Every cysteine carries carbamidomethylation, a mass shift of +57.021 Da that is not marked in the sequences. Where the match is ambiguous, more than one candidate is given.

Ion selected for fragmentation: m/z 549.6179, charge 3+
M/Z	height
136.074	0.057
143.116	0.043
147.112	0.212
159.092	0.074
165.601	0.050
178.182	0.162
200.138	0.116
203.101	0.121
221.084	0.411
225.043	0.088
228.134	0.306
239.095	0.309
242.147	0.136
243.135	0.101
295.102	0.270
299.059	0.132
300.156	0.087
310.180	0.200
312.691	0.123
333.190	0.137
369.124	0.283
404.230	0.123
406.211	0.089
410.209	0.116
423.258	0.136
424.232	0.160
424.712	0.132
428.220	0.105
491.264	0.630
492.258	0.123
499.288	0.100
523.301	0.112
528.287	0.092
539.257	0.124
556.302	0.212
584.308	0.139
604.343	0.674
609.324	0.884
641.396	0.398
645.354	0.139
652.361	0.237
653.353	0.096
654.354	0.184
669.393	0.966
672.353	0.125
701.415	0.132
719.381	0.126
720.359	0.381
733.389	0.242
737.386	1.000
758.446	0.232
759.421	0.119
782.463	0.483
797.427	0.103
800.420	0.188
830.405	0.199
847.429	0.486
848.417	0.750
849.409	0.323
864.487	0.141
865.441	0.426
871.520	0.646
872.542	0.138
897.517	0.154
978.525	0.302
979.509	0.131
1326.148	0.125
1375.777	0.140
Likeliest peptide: AKLEETQNELSAWK (almost certain, 99%)
PTMs: none
Elemental formula: C72H115N19O25
Monoisotopic mass: 1645.8312 Da
Mass error: +0.4 ppm
Explained intensity: 21%
Bonds covered: 9 of 13
From protein: Pre-mRNA-splicing regulator female-lethal(2)D (fl(2)d, Q9Y091)
Residues: 196-209
Species: Drosophila melanogaster
Observed mass: 1645.832 Da
Peak labels: 147.112 = y1 | 159.092 = imm(W) | 200.138 = b2 | 333.190 = y2 | 404.230 = y3 | 491.264 = y4 | 604.343 = y5 | 654.354 = b6-H2O | 672.353 = b6 | 733.389 = y6 | 800.420 = b7 | 830.405 = y7-NH3 | 847.429 = y7
Probably mixed in: IKEQGILQQGELYK (3+, m/z 549.64): 423.258 = y3 | 499.288 = b4 | 609.324 = y5 | 669.393 = b6 | 865.441 = y7 | 978.525 = y8

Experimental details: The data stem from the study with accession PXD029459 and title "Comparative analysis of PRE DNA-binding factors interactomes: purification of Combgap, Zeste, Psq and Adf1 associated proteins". The specimen is from Drosophila melanogaster. The sample: strain: S2 cells; material: nuclear extract; extract: immunoprecipitation eluate. Peptides were generated by digestion with trypsin. Measurements were performed with Orbitrap Fusion Lumos as the instrument.